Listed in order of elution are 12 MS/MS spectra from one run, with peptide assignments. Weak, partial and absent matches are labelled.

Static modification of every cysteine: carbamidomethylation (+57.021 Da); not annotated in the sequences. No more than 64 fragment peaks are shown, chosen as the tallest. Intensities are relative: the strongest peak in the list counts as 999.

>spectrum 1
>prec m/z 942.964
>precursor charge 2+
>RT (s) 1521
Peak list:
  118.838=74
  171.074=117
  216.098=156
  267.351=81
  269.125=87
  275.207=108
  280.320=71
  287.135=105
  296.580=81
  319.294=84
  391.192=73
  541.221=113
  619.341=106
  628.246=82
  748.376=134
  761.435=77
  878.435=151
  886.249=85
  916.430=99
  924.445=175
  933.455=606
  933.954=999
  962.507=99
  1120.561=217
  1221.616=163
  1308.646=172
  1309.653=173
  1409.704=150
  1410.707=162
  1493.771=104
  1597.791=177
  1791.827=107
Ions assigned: 216.098: b(2)+ | 269.125: b(3)-H2O+ | 275.207: y(2)+ | 287.135: b(3)+ | 619.341: y(5)+ | 748.376: y(6)+ | 878.435: y(17)++ | 933.455: precursor-H2O++ | 933.954: precursor-NH3++ | 962.507: y(8)+ | 1221.616: y(11)+ | 1308.646: y(12)+ | 1309.653: y(12)+ iso1 | 1409.704: y(13)+ | 1410.707: y(13)+ iso1 | 1597.791: y(15)+
Putative peptide: QSASTTSTSATIENTEKK picked at isotope +1 (prob. 99%)

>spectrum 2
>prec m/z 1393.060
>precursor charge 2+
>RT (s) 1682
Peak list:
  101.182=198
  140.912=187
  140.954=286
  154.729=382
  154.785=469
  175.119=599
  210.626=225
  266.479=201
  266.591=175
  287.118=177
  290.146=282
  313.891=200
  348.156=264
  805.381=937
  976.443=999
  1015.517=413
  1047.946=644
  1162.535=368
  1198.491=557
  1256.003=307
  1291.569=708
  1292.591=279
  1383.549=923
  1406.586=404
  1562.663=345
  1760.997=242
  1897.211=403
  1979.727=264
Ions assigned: 175.119: y(1)+ | 290.146: y(2)+ | 805.381: y(7)+ | 1047.946: y(20)++ | 1162.535: y(11)+ | 1198.491: y(23)++ | 1256.003: y(24)++ | 1291.569: y(12)+ | 1383.549: precursor-H2O++ | 1979.727: b(20)+
Putative peptide: TGDDGEDTGNMEGVDEGKGDSGNKEDR picked at isotope +1 (prob. 90%)

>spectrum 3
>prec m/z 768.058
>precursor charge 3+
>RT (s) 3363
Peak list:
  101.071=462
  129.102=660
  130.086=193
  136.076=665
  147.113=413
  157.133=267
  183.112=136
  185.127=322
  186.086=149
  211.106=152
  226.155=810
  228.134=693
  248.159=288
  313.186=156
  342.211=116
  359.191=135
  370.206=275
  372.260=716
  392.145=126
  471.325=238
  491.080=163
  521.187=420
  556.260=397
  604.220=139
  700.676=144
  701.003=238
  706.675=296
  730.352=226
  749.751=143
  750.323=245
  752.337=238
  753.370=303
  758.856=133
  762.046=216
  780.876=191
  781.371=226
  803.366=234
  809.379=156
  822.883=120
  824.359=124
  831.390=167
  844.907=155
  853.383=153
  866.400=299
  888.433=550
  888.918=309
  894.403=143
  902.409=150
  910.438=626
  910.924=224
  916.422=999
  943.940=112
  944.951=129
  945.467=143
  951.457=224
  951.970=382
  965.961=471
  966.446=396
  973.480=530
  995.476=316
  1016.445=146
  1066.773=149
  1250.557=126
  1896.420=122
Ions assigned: 101.071: Imm-Q | 129.102: y(1)-H2O+ | 130.086: y(1)-NH3+ | 147.113: y(1)+ | 157.133: a(2)+ | 185.127: b(2)+ | 313.186: b(3)+ | 342.211: a(4)+ | 370.206: b(4)+ | 372.260: y(3)+ | 471.325: y(4)+ | 706.675: y(21)+++ | 762.046: precursor-H2O+++ | 780.876: y(15)++ | 781.371: y(15)++ iso1 | 822.883: y(16)-NH3++ | 831.390: y(16)++ | 910.438: y(18)++ | 995.476: y(20)++
Putative peptide: LAQGISATPAPTSETAAPEVPKK plus a calcium ion in place of two protons (+37.947 Da), site not determined (prob. 40%)

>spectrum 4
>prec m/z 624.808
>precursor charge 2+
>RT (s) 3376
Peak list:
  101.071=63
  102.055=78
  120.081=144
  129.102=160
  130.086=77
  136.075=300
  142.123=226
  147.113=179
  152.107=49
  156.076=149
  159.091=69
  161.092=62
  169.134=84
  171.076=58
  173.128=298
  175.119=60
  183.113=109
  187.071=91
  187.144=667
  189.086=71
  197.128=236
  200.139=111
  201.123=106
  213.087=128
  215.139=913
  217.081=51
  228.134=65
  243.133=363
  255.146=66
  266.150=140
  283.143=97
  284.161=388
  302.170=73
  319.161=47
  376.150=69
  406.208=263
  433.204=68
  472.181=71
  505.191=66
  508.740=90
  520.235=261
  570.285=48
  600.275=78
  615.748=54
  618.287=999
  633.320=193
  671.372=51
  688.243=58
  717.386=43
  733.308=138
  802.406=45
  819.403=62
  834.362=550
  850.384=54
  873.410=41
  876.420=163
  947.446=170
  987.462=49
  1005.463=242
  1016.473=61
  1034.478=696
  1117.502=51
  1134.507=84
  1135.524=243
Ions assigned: 129.102: y(1)-H2O+ | 130.086: y(1)-NH3+ | 147.113: y(1)+ | 159.091: Imm-W | 161.092: internal-TS-CO | 171.076: internal-TS-H2O | 173.128: internal-SI-CO | 183.113: internal-SI-H2O | 187.144: a(2)+ | 189.086: internal-TS | 197.128: b(2)-H2O+ | 201.123: internal-SI | 213.087: internal-DP | 215.139: b(2)+ | 217.081: internal-TD | 284.161: b(3)-H2O+ | 302.170: b(3)+ | 406.208: y(3)+ | 472.181: internal-PDGW[Oxidation] | 508.740: y(9)-H2O++ | 600.275: y(5)-H2O+ | 618.287: y(5)+ | 733.308: y(6)+ | 834.362: y(7)+ | 947.446: y(8)+ | 1016.473: y(9)-H2O+ | 1034.478: y(9)+ | 1135.524: y(10)+
Putative peptide: ITSITDPDGW[Oxidation]K (prob. 75%)

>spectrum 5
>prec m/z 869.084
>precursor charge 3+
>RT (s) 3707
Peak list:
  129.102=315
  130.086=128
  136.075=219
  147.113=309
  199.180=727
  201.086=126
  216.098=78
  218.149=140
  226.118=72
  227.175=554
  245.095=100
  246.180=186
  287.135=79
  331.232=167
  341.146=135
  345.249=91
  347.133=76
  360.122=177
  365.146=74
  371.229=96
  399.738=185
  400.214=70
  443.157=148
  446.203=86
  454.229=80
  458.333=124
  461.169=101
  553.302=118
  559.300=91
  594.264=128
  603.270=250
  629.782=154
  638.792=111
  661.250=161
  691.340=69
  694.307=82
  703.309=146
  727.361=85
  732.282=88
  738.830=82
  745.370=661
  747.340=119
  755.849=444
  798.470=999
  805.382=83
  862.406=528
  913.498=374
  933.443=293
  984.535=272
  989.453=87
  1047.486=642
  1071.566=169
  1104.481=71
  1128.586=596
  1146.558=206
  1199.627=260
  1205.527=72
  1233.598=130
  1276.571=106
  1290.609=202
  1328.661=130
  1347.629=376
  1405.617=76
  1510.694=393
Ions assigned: 129.102: y(1)-H2O+ | 130.086: y(1)-NH3+ | 147.113: y(1)+ | 201.086: internal-AE | 216.098: internal-AGS | 226.118: internal-PQ | 245.095: internal-PM[Oxidation] | 246.180: y(2)+ | 287.135: internal-AGSA | 341.146: internal-DPQ | 345.249: y(3)+ | 360.122: internal-PM[Oxidation]D | 371.229: b(3)+ | 399.738: y(7)++ | 454.229: internal-PQDL | 458.333: y(4)+ | 461.169: internal-PM[Oxidation]DT | 594.264: b(11)-H2O++ | 603.270: b(11)++ | 629.782: b(12)-H2O++ | 638.792: b(12)++ | 661.250: internal-PM[Oxidation]DTAE | 694.307: b(13)-H2O++ | 703.309: b(13)++ | 727.361: b(7)-H2O+ | 738.830: b(14)++ | 745.370: b(7)+ | 798.470: y(7)+ | 913.498: y(8)+ | 984.535: y(9)+ | 989.453: b(9)+ | 1071.566: y(10)+ | 1104.481: b(10)+ | 1128.586: y(11)+ | 1199.627: y(12)+ | 1205.527: b(11)+ | 1276.571: b(12)+ | 1328.661: y(13)+ | 1405.617: b(13)+
Putative peptide: KLESTGEPM[Oxidation]DTAEAGSADPQDLVVK picked at isotope +1 (prob. 95%)

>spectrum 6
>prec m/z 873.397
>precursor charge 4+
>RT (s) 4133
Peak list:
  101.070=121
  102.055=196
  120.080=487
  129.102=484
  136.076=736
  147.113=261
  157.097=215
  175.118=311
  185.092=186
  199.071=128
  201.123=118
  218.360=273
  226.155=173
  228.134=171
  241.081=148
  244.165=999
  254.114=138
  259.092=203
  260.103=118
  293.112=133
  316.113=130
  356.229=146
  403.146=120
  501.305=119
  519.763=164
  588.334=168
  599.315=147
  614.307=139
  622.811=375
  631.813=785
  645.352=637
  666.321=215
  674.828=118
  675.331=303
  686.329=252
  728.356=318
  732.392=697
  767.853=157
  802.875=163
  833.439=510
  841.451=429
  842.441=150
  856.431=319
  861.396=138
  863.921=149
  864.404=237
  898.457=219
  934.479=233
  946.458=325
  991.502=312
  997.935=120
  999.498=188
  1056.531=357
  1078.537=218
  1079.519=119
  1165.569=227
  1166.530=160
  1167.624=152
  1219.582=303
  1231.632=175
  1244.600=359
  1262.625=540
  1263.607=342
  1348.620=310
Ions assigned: 101.070: Imm-Q | 102.055: Imm-E | 120.080: Imm-F | 129.102: y(1)-H2O+ | 136.076: Imm-Y | 147.113: y(1)+ | 157.097: internal-SP-CO | 185.092: internal-SP | 201.123: internal-SL | 226.155: y(2)-H2O+ | 228.134: internal-VQ | 241.081: internal-EE-H2O | 244.165: y(2)+ | 259.092: internal-EE | 293.112: internal-YE | 316.113: internal-EEG | 356.229: b(3)+ | 403.146: internal-EEGS | 501.305: y(5)+ | 519.763: b(11)-H2O++ | 588.334: y(6)+ | 599.315: b(6)+ | 622.811: y(14)-H2O++ | 631.813: y(14)++ | 645.352: y(7)+ | 674.828: b(13)++ | 675.331: y(15)++ | 728.356: b(7)+ | 732.392: y(8)+ | 767.853: b(15)++ | 833.439: y(9)+ | 841.451: b(8)+ | 861.396: y(19)-H2O++ | 898.457: b(9)+ | 934.479: y(10)+ | 991.502: y(11)+ | 997.935: y(22)-H2O++ | 999.498: b(10)+ | 1056.531: b(11)+ | 1078.537: y(12)+ | 1165.569: y(13)+ | 1219.582: b(12)+ | 1244.600: y(14)-H2O+ | 1262.625: y(14)+ | 1348.620: b(13)+
Putative peptide: KVQAGDELGTGYEEGSEEGGFSPSSGTTSGSGSLPK picked at isotope +1 (prob. 99%)

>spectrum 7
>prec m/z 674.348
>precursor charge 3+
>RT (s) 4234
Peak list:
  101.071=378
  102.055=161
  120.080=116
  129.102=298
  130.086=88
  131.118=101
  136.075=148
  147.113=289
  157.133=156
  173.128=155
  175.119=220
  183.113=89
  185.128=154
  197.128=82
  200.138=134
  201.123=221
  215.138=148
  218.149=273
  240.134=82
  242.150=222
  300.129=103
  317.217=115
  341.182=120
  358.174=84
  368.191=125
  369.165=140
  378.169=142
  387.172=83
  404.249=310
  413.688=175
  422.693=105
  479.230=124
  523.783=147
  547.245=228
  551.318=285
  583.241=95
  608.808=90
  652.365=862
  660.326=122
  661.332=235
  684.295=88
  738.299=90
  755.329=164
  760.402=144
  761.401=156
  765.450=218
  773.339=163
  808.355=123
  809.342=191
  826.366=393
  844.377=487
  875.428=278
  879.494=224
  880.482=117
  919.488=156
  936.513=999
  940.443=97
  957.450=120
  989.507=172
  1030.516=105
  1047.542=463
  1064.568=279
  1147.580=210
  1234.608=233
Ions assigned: 101.071: Imm-Q | 102.055: a(1)+ | 120.080: Imm-F | 129.102: y(1)-H2O+ | 130.086: y(1)-NH3+ | 147.113: y(1)+ | 157.133: internal-AL-CO | 185.128: internal-AL | 197.128: internal-IT-H2O | 200.138: y(2)-H2O+ | 201.123: y(2)-NH3+ | 215.138: internal-IT | 218.149: y(2)+ | 242.150: internal-LQ | 300.129: internal-QGN | 317.217: y(3)+ | 358.174: internal-N[Deamidated]NK | 378.169: b(7)-H2O++ | 387.172: b(7)++ | 404.249: y(4)+ | 413.688: b(8)-H2O++ | 422.693: b(8)++ | 479.230: b(9)++ | 523.783: y(10)-H2O++ | 551.318: y(5)+ | 583.241: b(5)-H2O+ | 652.365: y(6)+ | 684.295: b(6)-H2O+ | 755.329: b(7)-H2O+ | 765.450: y(7)+ | 773.339: b(7)+ | 826.366: b(8)-H2O+ | 844.377: b(8)+ | 879.494: y(8)+ | 919.488: y(9)-NH3+ | 936.513: y(9)+ | 940.443: b(9)-NH3+ | 957.450: b(9)+ | 1047.542: y(10)-NH3+ | 1064.568: y(10)+
Putative peptide: EN[Deamidated]NKNTAALQGNITFSVAK (prob. 40%); alternatively ENN[Deamidated]KNTAALQGNITFSVAK (prob. 35%); alternatively ENNKN[Deamidated]TAALQGNITFSVAK (prob. 25%)

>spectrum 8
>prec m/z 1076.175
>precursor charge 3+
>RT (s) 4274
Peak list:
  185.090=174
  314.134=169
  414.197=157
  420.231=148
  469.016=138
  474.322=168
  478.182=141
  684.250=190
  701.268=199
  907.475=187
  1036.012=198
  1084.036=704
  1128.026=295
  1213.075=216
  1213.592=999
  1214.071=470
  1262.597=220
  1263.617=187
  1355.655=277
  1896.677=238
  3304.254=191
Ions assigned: 185.090: b(2)+ | 314.134: b(3)+ | 474.322: y(4)+ | 684.250: b(7)-NH3+ | 701.268: b(7)+ | 1084.036: y(19)++ | 1213.075: y(22)++ | 1262.597: y(23)++
Putative peptide: SPESDNAVGNSPPCPRPVDQEDDTSVLLTK picked at isotope +2 (prob. 60%)

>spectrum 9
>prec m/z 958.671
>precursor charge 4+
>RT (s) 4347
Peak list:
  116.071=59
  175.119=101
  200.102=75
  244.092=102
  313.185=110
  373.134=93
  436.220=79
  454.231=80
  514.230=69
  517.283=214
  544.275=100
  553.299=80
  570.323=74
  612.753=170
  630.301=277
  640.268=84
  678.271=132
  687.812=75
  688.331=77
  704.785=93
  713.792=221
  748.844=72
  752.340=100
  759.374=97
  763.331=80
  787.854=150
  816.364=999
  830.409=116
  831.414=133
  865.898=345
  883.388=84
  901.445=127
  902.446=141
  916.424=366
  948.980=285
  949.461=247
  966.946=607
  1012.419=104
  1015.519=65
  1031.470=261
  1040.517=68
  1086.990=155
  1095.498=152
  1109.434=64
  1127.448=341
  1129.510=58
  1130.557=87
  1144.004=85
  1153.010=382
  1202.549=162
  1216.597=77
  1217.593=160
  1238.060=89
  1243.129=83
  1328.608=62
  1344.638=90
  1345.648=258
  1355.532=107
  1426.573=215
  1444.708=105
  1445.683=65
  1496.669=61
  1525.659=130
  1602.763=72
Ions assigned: 175.119: y(1)+ | 244.092: internal-DQ | 373.134: internal-DQE | 514.230: internal-PMAVD | 517.283: y(4)+ | 544.275: y(9)++ | 612.753: b(11)++ | 630.301: y(11)++ | 678.271: b(12)++ | 687.812: y(12)++ | 704.785: b(13)-H2O++ | 713.792: b(13)++ | 752.340: y(13)++ | 763.331: b(14)++ | 787.854: y(14)++ | 816.364: y(15)++ | 865.898: y(16)++ | 916.424: y(17)++ | 966.946: y(18)++ | 1012.419: b(9)+ | 1031.470: y(19)++ | 1086.990: y(20)-NH3++ | 1095.498: y(20)++ | 1109.434: b(10)-H2O+ | 1127.448: b(10)+ | 1144.004: y(21)-H2O++ | 1153.010: y(21)++ | 1202.549: y(22)++ | 1238.060: y(23)++ | 1355.532: b(12)+ | 1426.573: b(13)+ | 1525.659: b(14)+
Putative peptide: TDTEAEHVEDPMAVDQETTVGAEDGDNVEIDGERR picked at isotope +2 (prob. 99%)

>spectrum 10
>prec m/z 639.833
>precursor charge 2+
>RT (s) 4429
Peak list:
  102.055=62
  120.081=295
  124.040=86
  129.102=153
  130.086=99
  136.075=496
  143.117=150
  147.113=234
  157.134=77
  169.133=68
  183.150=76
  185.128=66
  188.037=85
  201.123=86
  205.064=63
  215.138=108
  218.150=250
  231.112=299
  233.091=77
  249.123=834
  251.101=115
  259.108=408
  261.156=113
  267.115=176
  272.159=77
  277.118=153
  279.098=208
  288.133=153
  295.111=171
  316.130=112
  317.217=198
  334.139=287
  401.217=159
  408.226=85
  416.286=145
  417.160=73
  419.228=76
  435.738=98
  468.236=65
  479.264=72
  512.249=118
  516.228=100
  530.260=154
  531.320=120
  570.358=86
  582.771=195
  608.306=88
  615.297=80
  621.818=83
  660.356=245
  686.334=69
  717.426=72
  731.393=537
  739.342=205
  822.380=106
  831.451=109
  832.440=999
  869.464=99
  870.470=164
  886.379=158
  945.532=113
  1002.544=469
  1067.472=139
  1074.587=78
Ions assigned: 102.055: a(1)+ | 120.081: Imm-F | 129.102: y(1)-H2O+ | 130.086: y(1)-NH3+ | 147.113: y(1)+ | 201.123: y(2)-NH3+ | 215.138: internal-LT | 218.150: y(2)+ | 249.123: a(2)+ | 259.108: b(2)-H2O+ | 272.159: internal-GLT | 277.118: b(2)+ | 316.130: b(3)-H2O+ | 317.217: y(3)+ | 334.139: b(3)+ | 416.286: y(4)+ | 417.160: internal-TAEN[Deamidated] | 419.228: internal-FGLT | 530.260: b(5)-H2O+ | 660.356: y(6)+ | 731.393: y(7)+ | 832.440: y(8)+ | 945.532: y(9)+ | 1002.544: y(10)+
Putative peptide: EFGLTAEN[Deamidated]VVAK (prob. 99%)

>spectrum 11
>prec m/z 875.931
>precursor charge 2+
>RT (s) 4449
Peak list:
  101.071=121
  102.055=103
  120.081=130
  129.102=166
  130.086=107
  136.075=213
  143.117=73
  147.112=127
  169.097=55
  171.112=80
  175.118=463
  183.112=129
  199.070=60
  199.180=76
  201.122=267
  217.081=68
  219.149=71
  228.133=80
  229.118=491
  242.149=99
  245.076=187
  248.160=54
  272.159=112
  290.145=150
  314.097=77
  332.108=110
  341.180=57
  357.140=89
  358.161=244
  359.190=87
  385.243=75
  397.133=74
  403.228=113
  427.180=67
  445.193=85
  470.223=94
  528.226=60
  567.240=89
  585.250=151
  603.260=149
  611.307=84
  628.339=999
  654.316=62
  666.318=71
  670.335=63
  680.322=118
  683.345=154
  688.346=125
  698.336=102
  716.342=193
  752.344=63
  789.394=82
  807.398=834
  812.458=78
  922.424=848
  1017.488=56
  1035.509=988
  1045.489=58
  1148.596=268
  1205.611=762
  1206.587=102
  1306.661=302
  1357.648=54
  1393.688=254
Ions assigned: no ion series assigned
Putative peptide: not identified

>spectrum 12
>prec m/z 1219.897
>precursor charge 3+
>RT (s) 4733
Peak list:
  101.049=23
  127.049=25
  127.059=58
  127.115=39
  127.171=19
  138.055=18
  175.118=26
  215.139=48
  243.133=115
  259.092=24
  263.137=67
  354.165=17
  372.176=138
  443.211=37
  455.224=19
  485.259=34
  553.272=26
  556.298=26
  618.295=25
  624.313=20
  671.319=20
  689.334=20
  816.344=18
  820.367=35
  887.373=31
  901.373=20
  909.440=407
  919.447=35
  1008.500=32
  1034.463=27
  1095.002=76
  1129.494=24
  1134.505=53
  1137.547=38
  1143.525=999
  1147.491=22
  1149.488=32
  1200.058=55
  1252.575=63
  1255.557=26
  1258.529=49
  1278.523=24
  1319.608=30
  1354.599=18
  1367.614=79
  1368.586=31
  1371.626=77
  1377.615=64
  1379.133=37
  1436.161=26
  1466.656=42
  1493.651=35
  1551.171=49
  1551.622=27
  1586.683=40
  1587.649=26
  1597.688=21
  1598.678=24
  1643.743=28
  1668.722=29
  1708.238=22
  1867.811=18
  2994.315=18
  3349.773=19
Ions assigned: 175.118: y(1)+ | 215.139: a(2)+ | 243.133: b(2)+ | 259.092: internal-EE | 354.165: b(3)-H2O+ | 372.176: b(3)+ | 443.211: internal-EELA | 455.224: y(9)++ | 485.259: b(4)+ | 553.272: y(5)+ | 556.298: b(5)+ | 618.295: internal-PPSHAQ | 624.313: y(6)+ | 671.319: b(6)+ | 901.373: b(8)+ | 909.440: y(9)+ | 1008.500: y(10)+ | 1095.002: y(21)++ | 1134.505: y(22)-H2O++ | 1137.547: y(11)+ | 1143.525: y(22)++ | 1200.058: y(23)++ | 1252.575: y(12)+ | 1258.529: b(11)+ | 1319.608: y(25)-NH3++ | 1354.599: b(12)-NH3+ | 1367.614: y(13)+ | 1371.626: b(12)+ | 1436.161: y(27)++ | 1466.656: y(14)+ | 1493.651: y(28)++ | 1551.171: y(29)++ | 1586.683: y(30)++ | 1597.688: y(15)+ | 1668.722: y(16)+
Putative peptide: IEELADDDTQQLPPSHAQAMVDDEVPSTASSGFR picked at isotope +1 (prob. 99%)

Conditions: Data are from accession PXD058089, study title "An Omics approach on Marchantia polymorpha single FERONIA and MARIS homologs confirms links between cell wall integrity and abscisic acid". The origin of the sample is Marchantia polymorpha. Sample details: run type: fraction series; material: thallus with rhizoids; pooled conditions: Tak-1, Tak-2, Mpfer-1, Mpmri-1; extract: strong cation exchange fractionation; fraction: SCX fraction 5. Proteolysis: trypsin. Mass spectrometer Q Exactive Plus, fragmentation HCD.